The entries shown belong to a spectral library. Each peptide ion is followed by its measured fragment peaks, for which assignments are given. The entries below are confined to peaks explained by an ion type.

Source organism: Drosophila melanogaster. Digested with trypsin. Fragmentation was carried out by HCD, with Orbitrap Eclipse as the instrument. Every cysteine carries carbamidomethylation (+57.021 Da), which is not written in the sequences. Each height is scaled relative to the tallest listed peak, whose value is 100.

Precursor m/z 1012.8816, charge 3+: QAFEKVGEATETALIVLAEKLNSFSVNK
200.103: 31 b2
228.135: 20 int(LN)
244.129: 18 y2-NH3
261.156: 62 y2
347.170: 22 b3
637.802: 18 b12-NH3(2+)
638.303: 23 b12-NH3(2+) 13C
672.824: 32 b13-H2O(2+)
673.324: 45 b13-H2O(2+) 13C
681.832: 22 b13(2+)
682.332: 29 b13(2+) 13C
686.348: 41 b6-NH3
703.374: 33 b6
795.401: 27 y7
908.484: 52 y8
1007.203: 58 parent-NH3(3+)
1036.571: 48 y9
1074.591: 26 y20(2+)
1165.618: 47 y10
1167.627: 40 y22(2+)
1190.561: 18 b11
1236.653: 83 y11
1281.220: 24 y24(2+)
1349.738: 100 y12
1448.806: 85 y13
1458.694: 21 b14-NH3
1475.732: 23 b14
1561.888: 50 y14
1571.788: 19 b15-NH3
1674.975: 19 y15
Assignment confidence: confident

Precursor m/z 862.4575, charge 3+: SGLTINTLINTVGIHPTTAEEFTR
175.119: 6 y1
187.144: 17 int(LT-CO)
197.128: 8 int(LT-H2O)
199.107: 9 int(PT)
215.139: 18 int(LT)
216.097: 7 int(NT)
228.134: 9 int(IN)
258.145: 30 b3
311.172: 9 int(TIN-H2O)
329.182: 13 int(TIN)
341.181: 76 b4-H2O
359.193: 27 b4
372.187: 6 int(NTVG)
423.235: 10 y3
442.263: 8 int(LTIN)
454.266: 26 b5-H2O
552.275: 10 y4
679.838: 8 y12(2+)
680.337: 11 y12(2+) 13C
779.900: 7 y14(2+)
836.917: 28 y15(2+)
893.457: 38 y16(2+)
949.996: 12 y17(2+)
950.501: 20 y17(2+) 13C
992.020: 6 y18-NH3(2+)
1000.522: 18 y18(2+)
1048.528: 10 y19-H2O(2+)
1049.033: 17 y19-NH3(2+)
1051.502: 100 y9
1057.544: 41 y19(2+)
1058.046: 77 y19(2+) 13C
1105.578: 13 y20-NH3(2+)
1164.615: 8 y21(2+)
1165.109: 14 y21(2+) 13C
1188.562: 64 y10
1358.667: 49 y12
1457.724: 13 y13
1672.820: 10 y15
Assignment confidence: confident